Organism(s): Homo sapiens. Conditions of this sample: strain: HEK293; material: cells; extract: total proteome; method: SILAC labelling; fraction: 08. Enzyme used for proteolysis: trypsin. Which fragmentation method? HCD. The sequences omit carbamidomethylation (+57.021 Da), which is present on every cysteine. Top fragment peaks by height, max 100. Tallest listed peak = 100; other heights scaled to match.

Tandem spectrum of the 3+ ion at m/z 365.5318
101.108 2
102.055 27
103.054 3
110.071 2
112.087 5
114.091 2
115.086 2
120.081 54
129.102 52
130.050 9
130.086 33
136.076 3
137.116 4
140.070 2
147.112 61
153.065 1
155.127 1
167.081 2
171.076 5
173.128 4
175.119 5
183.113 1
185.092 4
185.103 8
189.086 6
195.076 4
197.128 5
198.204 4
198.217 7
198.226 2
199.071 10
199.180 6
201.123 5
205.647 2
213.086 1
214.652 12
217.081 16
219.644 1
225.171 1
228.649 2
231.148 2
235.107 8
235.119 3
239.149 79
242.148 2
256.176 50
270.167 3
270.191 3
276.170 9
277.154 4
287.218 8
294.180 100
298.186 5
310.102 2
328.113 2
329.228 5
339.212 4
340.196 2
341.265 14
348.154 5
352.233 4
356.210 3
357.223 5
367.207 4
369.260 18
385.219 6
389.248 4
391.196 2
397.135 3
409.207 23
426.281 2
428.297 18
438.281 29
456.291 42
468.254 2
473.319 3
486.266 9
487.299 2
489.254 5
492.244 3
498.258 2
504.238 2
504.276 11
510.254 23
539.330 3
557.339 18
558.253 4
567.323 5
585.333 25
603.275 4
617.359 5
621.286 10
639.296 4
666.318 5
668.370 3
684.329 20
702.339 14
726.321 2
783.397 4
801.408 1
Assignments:
101.11 → immonium K
102.06 → immonium E
112.09 → immonium R-NH3
120.08 → b2-NH3++
129.10 → y1-H2O
130.09 → y1-NH3
147.11 → y1
173.13 → internal LS-CO
183.11 → internal LS-H2O
189.09 → internal SE-CO
199.07 → internal SE-H2O
201.12 → internal LS
217.08 → internal SE
219.64 → b4-H2O++
228.65 → b4++
239.15 → b2-NH3
256.18 → b2
270.19 → internal RL
276.17 → y2-H2O
277.15 → y2-NH3
294.18 → y2
339.21 → internal RLS-H2O
341.27 → a3
352.23 → b3-NH3
357.22 → internal RLS
369.26 → b3
391.20 → y3-H2O
409.21 → y3
428.30 → a4
438.28 → b4-H2O
456.29 → b4
486.27 → internal RLSE
489.25 → y8-H2O++
492.24 → y4-H2O
498.26 → y8++
510.25 → y4
557.34 → a5
567.32 → b5-H2O
585.33 → b5
621.29 → y5-H2O
639.30 → y5
668.37 → b6-H2O
726.32 → y6
783.40 → b7-H2O
801.41 → b7
Sequences that fit:
1. VRLSETDFK - 99%
Elemental formula: C48H79N13O16; Calculated mass: 1093.5768 Da; Error: -2.9 ppm; Explained intensity: 77%; From protein: Pre-mRNA-splicing regulator WTAP (WTAP, Q15007); Protein positions: 11-19; Taxon: Homo sapiens; Precursor neutral mass: 1093.574 Da